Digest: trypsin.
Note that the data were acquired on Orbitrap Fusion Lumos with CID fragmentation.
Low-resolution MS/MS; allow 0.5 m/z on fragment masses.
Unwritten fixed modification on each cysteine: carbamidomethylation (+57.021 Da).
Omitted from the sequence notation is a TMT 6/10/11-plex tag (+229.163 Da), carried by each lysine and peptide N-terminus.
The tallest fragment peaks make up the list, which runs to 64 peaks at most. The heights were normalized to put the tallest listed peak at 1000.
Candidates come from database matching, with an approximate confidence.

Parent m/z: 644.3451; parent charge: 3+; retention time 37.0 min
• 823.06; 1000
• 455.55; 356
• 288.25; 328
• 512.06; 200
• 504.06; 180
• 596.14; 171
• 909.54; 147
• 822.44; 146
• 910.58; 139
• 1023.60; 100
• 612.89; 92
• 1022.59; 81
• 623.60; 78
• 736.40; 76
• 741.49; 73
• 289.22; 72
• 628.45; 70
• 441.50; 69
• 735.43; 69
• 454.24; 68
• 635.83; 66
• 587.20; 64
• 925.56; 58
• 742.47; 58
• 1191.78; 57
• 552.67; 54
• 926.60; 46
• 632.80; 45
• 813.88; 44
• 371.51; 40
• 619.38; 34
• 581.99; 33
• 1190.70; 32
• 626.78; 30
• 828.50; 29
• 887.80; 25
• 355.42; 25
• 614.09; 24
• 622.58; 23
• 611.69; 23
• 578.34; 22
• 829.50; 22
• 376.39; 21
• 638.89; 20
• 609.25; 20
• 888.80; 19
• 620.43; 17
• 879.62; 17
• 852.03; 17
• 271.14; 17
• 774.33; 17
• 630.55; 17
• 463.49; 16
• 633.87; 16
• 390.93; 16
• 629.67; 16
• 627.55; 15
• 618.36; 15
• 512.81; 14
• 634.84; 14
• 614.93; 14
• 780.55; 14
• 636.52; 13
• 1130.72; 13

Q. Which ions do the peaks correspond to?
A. {"288.25": "y2", "355.42": "b4²⁺", "454.24": "y9-H2O²⁺", "455.55": "b6²⁺", "504.06": "b7²⁺", "512.06": "y10²⁺", "596.14": "b9²⁺", "736.40": "b12²⁺", "741.49": "y7", "780.55": "b5", "822.44": "b14²⁺", "828.50": "y8", "909.54": "b6", "925.56": "y9", "1022.59": "y10", "1190.70": "b9"}

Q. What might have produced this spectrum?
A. PRPEAEPPSPPSGDLR, probability 0.99

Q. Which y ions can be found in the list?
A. y2, y7, y8, y9 and y10.

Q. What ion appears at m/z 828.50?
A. The signal at m/z 828.50 is annotated y8: the last 8 residues (SPPSGDLR), charge 1+.

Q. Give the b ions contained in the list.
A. b4, b5, b6, b7, b9, b12 and b14.